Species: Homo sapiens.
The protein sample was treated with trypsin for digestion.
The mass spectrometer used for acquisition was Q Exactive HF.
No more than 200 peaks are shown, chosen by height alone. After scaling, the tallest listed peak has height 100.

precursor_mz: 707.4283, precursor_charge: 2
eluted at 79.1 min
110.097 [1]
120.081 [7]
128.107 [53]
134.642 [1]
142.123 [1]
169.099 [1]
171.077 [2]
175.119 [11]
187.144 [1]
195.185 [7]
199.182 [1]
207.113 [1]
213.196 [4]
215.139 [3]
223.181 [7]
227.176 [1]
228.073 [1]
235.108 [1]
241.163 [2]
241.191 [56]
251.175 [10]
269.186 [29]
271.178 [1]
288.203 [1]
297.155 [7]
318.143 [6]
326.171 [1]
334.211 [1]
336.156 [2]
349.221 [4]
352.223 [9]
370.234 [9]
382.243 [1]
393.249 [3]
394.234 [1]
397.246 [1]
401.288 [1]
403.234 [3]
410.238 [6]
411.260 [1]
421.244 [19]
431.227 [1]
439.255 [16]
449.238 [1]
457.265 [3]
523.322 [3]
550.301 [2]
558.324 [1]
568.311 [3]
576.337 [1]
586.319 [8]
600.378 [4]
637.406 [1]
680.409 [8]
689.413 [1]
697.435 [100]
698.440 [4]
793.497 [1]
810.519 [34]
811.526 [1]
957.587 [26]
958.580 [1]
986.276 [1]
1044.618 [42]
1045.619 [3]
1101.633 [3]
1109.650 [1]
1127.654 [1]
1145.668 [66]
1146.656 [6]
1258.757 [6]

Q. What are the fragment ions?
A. 120.081: imm F, 128.107: a1, 169.099: internal PA, 175.119: y1, 187.144: internal LT-CO, 199.182: internal LL-CO, 207.113: internal SF-CO, 215.139: internal LT, 227.176: internal LL, 235.108: internal SF, 241.191: a2, 251.175: b2-H2O, 269.186: b2, 271.178: y2-NH3, 288.203: y2, 297.155: internal PAQ, 318.143: internal TSF-H2O, 336.156: internal TSF, 349.221: y6 2+, 352.223: b3-H2O, 370.234: b3, 397.246: y7-NH3 2+, 401.288: y3, 410.238: internal LPAQ, 439.255: b4-H2O, 449.238: internal LTSF, 457.265: b4, 523.322: internal PAQLL, 586.319: b5-H2O, 600.378: y5, 680.409: y6-NH3, 697.435: y6, 698.440: y6 isotope, 793.497: y7-NH3, 810.519: y7, 811.526: y7 isotope, 957.587: y8, 1044.618: y9, 1045.619: y9 isotope, 1127.654: y10-H2O, 1145.668: y10, 1258.757: y11

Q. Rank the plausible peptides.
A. [Acetyl]-LLTSFLPAQLLR (prob. 85%); alternatively another sequence or form (prob. 15%)